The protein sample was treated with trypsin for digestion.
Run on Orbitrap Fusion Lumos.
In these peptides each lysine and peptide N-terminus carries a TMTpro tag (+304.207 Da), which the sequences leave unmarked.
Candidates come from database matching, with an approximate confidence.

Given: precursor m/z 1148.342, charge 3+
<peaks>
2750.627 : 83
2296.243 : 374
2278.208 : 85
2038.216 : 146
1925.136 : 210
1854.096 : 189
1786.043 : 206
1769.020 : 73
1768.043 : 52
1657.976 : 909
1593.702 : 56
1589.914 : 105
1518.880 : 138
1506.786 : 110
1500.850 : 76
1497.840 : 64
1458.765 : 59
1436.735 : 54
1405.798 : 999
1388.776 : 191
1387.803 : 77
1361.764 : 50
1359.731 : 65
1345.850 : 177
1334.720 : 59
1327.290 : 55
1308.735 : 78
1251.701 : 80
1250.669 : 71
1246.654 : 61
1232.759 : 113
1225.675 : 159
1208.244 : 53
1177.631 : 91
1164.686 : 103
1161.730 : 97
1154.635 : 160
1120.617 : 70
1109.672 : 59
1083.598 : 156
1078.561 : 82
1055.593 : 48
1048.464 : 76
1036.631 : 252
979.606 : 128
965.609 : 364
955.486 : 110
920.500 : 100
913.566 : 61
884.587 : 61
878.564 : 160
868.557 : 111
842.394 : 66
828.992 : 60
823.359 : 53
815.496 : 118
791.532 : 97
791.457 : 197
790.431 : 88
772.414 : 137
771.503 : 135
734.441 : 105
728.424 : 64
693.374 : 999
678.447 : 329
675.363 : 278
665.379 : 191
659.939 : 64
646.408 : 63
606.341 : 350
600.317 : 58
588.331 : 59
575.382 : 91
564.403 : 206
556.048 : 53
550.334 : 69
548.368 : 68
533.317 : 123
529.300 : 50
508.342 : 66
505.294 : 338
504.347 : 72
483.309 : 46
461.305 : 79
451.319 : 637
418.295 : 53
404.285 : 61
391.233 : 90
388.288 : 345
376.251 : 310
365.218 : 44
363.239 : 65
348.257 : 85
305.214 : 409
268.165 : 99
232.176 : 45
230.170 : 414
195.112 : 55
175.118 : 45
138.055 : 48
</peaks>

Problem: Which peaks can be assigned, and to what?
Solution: 451.319 [y1], 564.403 [y2], 678.447 [y3], 791.532 [y4], 878.564 [y5], 979.606 [y6], 1036.631 [y7], 1164.686 [y8], 1308.735 [y10], 1405.798 [y11], 1518.880 [y12], 1589.914 [y13], 1786.043 [y15], 1109.672 [y16++], 1327.290 [y21++], 2750.627 [y22], 376.251 [b1], 505.294 [b2], 606.341 [b3], 693.374 [b4], 790.431 [b5], 1083.598 [b8], 1154.635 [b9], 1225.675 [b10], 1657.976 [b11], 1854.096 [b13], 1925.136 [b14], 2038.216 [b15], 1388.776 [y11-NH3], 1768.043 [y15-H2O], 1769.020 [y15-NH3], 588.331 [b3-H2O], 675.363 [b4-H2O], 772.414 [b5-H2O], 348.257 [a1], 665.379 [a4], 195.112 [int(PP)], 268.165 [int(PVA)], 365.218 [int(PPVA)], 391.233 [int(PPPV)], 504.347 [int(AK)], 575.382 [int(AAK)], 771.503 [int(PVAAK)], 868.557 [int(PPVAAK)], 305.214 [tag ion]

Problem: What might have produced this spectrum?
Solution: AETSPPPVAAKPVALPGSQGTSLNLK 0.99

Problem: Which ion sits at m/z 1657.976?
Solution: The m/z 1657.976 peak is b11, meaning the first 11 residues (AETSPPPVAAK), charge 1+.

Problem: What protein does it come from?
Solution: Cordon-bleu protein-like 1 (Cobll1, Q3UMF0), residues 1089 to 1114.

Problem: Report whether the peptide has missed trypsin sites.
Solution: No missed cleavages.

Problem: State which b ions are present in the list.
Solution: b1, b2, b3, b4, b5, b8, b9, b10, b11, b13, b14 and b15.